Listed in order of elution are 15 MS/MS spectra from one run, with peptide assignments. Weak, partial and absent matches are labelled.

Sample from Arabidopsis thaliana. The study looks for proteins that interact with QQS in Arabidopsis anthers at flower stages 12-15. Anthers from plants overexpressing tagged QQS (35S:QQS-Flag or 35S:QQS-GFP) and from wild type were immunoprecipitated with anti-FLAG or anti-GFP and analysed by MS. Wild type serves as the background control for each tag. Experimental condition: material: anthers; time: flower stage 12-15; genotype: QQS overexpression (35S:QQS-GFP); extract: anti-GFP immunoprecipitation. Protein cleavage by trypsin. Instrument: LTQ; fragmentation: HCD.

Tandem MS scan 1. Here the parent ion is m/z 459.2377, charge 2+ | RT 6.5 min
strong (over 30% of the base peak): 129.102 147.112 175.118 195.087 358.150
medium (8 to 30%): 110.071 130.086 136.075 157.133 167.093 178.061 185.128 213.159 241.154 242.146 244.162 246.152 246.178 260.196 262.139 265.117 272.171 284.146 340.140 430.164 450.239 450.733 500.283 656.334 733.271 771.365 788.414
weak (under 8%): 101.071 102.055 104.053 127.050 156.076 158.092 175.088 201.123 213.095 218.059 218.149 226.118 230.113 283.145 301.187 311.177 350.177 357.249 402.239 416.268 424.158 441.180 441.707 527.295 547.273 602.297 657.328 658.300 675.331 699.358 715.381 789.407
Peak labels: 147.11 (y1), 262.14 (y2), 527.30 (b5), 656.33 (b6), 771.37 (b7), 129.10 (y1-H2O), 130.09 (y1-NH3), 102.06 (imm E)
Ranked matches:
#1 KINGNEDK (confidence 0.30)

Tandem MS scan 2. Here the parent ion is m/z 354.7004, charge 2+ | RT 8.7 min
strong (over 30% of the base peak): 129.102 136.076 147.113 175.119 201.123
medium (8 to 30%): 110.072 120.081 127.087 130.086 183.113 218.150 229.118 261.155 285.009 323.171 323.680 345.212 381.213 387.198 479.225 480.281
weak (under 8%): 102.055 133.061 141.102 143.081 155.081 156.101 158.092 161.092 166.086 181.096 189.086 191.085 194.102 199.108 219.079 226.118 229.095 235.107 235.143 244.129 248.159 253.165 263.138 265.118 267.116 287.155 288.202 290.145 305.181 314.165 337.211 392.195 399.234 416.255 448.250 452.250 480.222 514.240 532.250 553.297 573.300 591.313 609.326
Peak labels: no ion series assigned
Ranked matches: no confident match

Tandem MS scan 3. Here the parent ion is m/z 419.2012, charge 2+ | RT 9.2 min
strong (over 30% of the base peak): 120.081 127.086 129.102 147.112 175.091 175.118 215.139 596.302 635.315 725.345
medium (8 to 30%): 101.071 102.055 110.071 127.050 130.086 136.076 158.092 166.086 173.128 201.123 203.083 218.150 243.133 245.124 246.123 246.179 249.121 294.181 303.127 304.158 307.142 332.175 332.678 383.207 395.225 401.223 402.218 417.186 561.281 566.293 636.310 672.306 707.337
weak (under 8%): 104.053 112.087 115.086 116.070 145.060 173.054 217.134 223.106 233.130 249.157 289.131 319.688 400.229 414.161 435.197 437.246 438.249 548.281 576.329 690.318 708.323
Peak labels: 147.11 (y1), 307.14 (y2), 435.20 (y3), 548.28 (y4), 635.32 (y5), 203.08 (b2), 129.10 (y1-H2O), 130.09 (y1-NH3), 289.13 (y2-H2O), 417.19 (y3-H2O), 175.09 (a2), 101.07 (imm Q), 104.05 (imm M)
Ranked matches:
#1 AMSIQC[+57.0215]K (confidence 0.85)
Mods: carbamidomethylation on C6
Theoretical neutral mass: 836.3884 Da
Precursor error: -0.7 ppm
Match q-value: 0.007
Protein: Uncharacterized protein At2g23090 (At2g23090, O64818)
Order not fixed by the main ion series: A1-M2

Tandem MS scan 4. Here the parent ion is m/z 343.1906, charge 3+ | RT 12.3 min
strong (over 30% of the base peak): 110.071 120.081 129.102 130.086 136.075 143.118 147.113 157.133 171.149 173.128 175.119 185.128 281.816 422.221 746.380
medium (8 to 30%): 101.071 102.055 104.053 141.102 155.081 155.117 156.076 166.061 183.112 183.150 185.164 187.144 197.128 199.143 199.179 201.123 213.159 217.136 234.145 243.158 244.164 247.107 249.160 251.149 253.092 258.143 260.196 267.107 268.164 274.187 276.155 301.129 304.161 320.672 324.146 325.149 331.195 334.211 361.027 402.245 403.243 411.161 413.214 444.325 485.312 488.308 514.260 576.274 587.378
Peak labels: 147.11 (y1), 276.16 (y2), 413.21 (y3), 576.27 (y4), 746.38 (y6), 422.22 (y7++), 281.82 (y7+++), 185.13 (b2), 129.10 (y1-H2O), 130.09 (y1-NH3), 258.14 (y2-H2O), 157.13 (a2), 268.16 (int PGI), 102.06 (imm E), 110.07 (imm H), 136.08 (imm Y)
Ranked matches:
#1 LAPGIYHEK (confidence 0.95)
Mods: none
Theoretical neutral mass: 1026.5498 Da
Precursor error: +0.1 ppm
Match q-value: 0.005
Order not fixed by the main ion series: L1-A2, G4-I5

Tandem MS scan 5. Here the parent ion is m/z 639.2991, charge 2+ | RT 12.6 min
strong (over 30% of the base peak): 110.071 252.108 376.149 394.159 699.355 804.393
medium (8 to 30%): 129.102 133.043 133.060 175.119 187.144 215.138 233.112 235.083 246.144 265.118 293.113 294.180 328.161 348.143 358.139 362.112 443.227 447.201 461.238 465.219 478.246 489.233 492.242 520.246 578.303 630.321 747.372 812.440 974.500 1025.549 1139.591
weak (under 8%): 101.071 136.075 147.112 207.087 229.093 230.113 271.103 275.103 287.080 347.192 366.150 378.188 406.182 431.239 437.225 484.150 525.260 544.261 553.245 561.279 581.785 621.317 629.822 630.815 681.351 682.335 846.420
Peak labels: no ion series assigned
Ranked matches: not identified
A peptide near this m/z would explain some peaks: HNNVIPNGHFK (2+, m/z 638.83): 147.11 (y1), 252.11 (b2), 294.18 (y2), 366.15 (b3), 431.24 (y3), 465.22 (b4), 578.30 (b5), 699.36 (y6), 812.44 (y7), 846.42 (b8), 1025.55 (y9), 1139.59 (y10)

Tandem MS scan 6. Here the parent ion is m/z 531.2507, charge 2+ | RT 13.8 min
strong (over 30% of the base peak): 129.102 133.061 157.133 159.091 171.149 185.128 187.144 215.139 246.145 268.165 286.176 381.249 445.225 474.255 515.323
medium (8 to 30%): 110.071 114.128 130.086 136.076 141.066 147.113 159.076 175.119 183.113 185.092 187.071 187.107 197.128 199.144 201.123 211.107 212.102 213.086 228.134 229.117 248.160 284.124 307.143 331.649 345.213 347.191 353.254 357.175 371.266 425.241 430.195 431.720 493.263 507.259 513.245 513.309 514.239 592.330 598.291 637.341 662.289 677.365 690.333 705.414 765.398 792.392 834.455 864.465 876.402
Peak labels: 147.11 (y1), 307.14 (y2), 507.26 (y4), 677.37 (y6), 792.39 (y7), 445.23 (y8++), 129.10 (y1-H2O), 130.09 (y1-NH3)
Ranked matches:
#1 GDPDAVSIC[+57.0215]K (confidence 0.90)
Mods: carbamidomethylation on C9
Theoretical neutral mass: 1060.4859 Da
Precursor error: +0.9 ppm
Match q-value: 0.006
Order not fixed by the main ion series: G1-D2, A5-V6, S7-I8
Apparently also in the isolation window: LNEIVTSGTK (2+, m/z 531.29): 228.13 (b2), 248.16 (y2), 357.18 (b3), 493.26 (y5), 592.33 (y6), 705.41 (y7), 834.46 (y8)

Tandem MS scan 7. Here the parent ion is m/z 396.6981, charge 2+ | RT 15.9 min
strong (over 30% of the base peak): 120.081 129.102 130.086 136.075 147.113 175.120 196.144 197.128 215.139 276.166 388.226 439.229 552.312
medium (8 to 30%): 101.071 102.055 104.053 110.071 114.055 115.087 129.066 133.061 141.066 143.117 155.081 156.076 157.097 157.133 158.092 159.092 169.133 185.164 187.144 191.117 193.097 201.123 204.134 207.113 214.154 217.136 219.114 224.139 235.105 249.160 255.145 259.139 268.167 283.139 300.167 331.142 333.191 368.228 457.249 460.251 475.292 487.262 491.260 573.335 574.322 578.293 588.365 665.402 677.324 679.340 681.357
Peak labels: 147.11 (y1), 333.19 (y2), 491.26 (y4), 578.29 (y5), 679.34 (y6), 114.06 (b1), 129.10 (y1-H2O), 130.09 (y1-NH3), 159.09 (imm W)
Ranked matches:
#1 [+42.0106]-ATSSAWK (confidence 0.80)

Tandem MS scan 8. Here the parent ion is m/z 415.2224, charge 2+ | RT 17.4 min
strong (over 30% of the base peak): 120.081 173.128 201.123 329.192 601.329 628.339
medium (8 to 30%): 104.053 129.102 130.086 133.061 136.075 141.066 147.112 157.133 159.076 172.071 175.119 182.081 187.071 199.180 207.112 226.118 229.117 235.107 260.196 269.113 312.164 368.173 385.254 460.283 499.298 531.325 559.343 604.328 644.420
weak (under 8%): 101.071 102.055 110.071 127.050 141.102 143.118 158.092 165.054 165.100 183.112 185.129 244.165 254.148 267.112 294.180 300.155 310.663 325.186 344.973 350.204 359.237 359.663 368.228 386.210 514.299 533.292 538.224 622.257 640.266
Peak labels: 175.12 (y1), 385.25 (y3), 514.30 (y4), 601.33 (y5), 229.12 (b2), 158.09 (y1-NH3), 368.23 (y3-NH3), 201.12 (a2), 102.06 (imm E)
Ranked matches:
#1 DLSEPLR (confidence 0.70)

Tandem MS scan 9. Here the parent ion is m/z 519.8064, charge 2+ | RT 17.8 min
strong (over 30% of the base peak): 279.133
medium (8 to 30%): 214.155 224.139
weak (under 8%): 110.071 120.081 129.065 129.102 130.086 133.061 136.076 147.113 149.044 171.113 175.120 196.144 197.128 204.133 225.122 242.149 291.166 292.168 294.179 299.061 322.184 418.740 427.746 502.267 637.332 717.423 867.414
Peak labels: 175.12 (y1), 717.42 (y7), 427.75 (y8++), 322.18 (b3), 418.74 (y8-H2O++), 110.07 (imm H)
Ranked matches:
#1 ALHSVVSGLR (confidence 0.60)

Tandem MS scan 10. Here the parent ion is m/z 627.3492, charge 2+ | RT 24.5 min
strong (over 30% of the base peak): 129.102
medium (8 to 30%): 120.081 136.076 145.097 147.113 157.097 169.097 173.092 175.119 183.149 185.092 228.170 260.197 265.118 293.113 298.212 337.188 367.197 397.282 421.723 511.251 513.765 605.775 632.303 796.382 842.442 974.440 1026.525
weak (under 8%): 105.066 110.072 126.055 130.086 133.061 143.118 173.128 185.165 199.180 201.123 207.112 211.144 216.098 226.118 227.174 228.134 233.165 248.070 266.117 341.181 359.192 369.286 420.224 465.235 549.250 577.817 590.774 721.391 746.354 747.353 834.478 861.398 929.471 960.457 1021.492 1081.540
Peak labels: 147.11 (y1), 420.22 (y3), 632.30 (y5), 842.44 (y7), 421.72 (y7++), 929.47 (y8), 465.24 (y8++), 1026.53 (y9), 513.77 (y9++), 577.82 (y10++), 228.17 (b2), 834.48 (b8), 129.10 (y1-H2O), 130.09 (y1-NH3), 211.14 (b2-NH3)
Ranked matches:
#1 VKPSPLPDSWK (confidence 0.50)
#2 VKPSPIPDSWK (confidence 0.50)

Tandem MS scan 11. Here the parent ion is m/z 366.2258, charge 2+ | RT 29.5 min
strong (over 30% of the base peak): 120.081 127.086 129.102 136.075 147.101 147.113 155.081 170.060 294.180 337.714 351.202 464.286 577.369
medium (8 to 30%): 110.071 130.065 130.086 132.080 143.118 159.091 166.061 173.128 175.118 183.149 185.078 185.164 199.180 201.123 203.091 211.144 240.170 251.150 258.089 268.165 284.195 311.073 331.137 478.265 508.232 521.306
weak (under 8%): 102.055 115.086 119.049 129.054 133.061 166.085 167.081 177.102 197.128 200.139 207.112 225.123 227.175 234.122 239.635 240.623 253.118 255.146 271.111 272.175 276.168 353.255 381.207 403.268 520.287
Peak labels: 147.11 (y1), 294.18 (y2), 351.20 (y3), 464.29 (y4), 577.37 (y5), 337.71 (y6++), 155.08 (b2), 268.17 (b3), 129.10 (y1-H2O), 130.09 (y1-NH3), 276.17 (y2-H2O), 127.09 (a2), 240.17 (a3), 183.15 (int PL-CO), 199.18 (int LL-CO), 211.14 (int PL), 227.18 (int LL), 284.20 (int LLG), 120.08 (imm F)
Ranked matches:
#1 GPLLGFK (confidence 0.95)
Mods: none
Theoretical neutral mass: 730.4378 Da
Precursor error: -1.0 ppm
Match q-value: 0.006
Order not fixed by the main ion series: none

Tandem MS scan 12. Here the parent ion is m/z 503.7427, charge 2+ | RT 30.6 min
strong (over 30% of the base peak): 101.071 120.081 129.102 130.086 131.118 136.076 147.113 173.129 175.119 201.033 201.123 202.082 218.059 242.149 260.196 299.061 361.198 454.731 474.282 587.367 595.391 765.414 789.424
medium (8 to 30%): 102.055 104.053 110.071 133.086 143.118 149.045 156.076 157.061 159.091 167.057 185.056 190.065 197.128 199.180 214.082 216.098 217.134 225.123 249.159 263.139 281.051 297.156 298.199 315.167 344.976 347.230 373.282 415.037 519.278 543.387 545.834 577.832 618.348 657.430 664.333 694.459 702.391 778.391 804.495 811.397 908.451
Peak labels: 175.12 (y1), 361.20 (y2), 474.28 (y3), 587.37 (y4), 702.39 (y5), 789.42 (y6), 218.06 (b2), 190.07 (a2), 159.09 (imm W)
Ranked matches:
#1 GC[+57.0215]SDLLWR (confidence 0.95)
Mods: carbamidomethylation on C2
Theoretical neutral mass: 1005.4702 Da
Precursor error: +0.6 ppm
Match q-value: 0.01
Order not fixed by the main ion series: G1-C2

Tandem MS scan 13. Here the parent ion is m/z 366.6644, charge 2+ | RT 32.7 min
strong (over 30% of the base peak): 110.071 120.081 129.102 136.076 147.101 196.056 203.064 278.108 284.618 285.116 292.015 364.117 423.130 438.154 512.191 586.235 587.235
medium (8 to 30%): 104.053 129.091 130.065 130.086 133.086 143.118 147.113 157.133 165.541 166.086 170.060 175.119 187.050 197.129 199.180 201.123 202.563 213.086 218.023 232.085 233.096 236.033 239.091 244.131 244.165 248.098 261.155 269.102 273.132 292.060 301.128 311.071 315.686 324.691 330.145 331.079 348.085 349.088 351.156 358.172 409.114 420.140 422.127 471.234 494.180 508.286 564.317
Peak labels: no ion series assigned
Ranked matches: unassigned

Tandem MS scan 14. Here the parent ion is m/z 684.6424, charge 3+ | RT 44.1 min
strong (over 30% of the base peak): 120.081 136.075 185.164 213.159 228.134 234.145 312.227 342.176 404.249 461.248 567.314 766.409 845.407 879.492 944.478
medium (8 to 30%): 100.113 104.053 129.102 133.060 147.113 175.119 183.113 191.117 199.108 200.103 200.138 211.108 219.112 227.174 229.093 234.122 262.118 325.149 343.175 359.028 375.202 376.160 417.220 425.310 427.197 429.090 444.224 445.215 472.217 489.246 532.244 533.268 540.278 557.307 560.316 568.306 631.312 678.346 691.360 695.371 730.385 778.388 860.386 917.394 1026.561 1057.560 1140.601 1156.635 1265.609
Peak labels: no ion series assigned
Ranked matches: unassigned
A peptide near this m/z would explain some peaks: LNNFLAQYGISK (2+, m/z 684.37): 147.11 (y1), 228.13 (b2), 234.15 (y2), 342.18 (b3), 404.25 (y4), 489.25 (b4), 567.31 (y5), 695.37 (y6), 766.41 (y7), 879.49 (y8), 1026.56 (y9), 1140.60 (y10)

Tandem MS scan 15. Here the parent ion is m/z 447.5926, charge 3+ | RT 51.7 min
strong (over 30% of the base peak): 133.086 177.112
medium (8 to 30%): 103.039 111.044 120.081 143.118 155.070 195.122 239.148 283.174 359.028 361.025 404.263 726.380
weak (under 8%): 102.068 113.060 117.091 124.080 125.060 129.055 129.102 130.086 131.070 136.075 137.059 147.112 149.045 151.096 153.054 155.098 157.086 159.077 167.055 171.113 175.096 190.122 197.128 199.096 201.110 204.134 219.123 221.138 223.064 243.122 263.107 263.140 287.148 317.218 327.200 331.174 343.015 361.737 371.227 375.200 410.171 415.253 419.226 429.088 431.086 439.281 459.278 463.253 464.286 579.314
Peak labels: no ion series assigned
Ranked matches: no reliable match